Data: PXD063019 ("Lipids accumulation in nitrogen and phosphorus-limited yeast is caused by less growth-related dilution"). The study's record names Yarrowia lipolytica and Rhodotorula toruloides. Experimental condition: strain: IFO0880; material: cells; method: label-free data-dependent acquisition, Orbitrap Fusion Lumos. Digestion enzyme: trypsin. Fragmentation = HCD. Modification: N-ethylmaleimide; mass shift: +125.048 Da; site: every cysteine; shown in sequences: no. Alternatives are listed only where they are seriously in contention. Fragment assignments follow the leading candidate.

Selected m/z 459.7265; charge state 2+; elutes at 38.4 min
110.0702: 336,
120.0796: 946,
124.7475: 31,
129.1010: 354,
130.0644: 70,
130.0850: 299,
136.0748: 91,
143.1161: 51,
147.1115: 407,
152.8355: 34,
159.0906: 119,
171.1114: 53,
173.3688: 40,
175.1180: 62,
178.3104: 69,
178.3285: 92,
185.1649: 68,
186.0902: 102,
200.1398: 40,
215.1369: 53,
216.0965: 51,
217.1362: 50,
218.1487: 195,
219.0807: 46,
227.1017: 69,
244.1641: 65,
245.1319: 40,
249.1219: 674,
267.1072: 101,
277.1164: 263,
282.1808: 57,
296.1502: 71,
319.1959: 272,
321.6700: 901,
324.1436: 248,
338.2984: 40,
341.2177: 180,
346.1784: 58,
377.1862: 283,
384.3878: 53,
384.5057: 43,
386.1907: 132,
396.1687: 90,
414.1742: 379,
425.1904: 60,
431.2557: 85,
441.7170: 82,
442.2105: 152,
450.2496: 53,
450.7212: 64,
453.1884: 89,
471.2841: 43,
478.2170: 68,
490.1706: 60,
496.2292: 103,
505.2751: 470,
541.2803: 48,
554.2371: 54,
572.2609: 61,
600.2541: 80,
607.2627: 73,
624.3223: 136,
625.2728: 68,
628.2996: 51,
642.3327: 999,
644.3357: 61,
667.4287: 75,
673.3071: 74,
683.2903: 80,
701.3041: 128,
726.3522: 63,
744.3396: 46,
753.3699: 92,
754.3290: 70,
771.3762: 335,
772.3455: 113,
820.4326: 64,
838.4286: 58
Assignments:
  147.1115 y1+ +K
  218.1487 y2+ +A
  319.1959 y3+ +T
  505.2751 y4+ +W
  642.3327 y5+ +H
  321.6700 y5++
  771.3762 y6+ +E
  386.1907 y6++
  277.1164 b2+ +FE
  414.1742 b3+ +H
  600.2541 b4+ +W
  701.3041 b5+ +T
  129.1010 y1-H2O+
  130.0850 y1-NH3+
  200.1398 y2-H2O+
  624.3223 y5-H2O+
  753.3699 y6-H2O+
  377.1862 y6-H2O++
  396.1687 b3-H2O+
  683.2903 b5-H2O+
  754.3290 b6-H2O+
  249.1219 a2+
  572.2609 a4+
  673.3071 a5+
  450.7212 precursor-H2O++
  267.1072 int EH
  296.1502 int HW-CO
  324.1436 int HW
  425.1904 int HWT
  453.1884 int EHW
  496.2292 int HWTA
  554.2371 int EHWT
  110.0702 imm(H)
  120.0796 imm(F)
  159.0906 imm(W)
Candidate sequences:
1. FEHWTAK (prob. 99%)
Mods: none | Molecular formula: C44H59N11O11 | Theoretical neutral mass: 917.4396 Da | Precursor error: -1.2 ppm | Cleavages seen: 6 of 6 | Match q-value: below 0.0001 | Order not fixed by the main ion series: none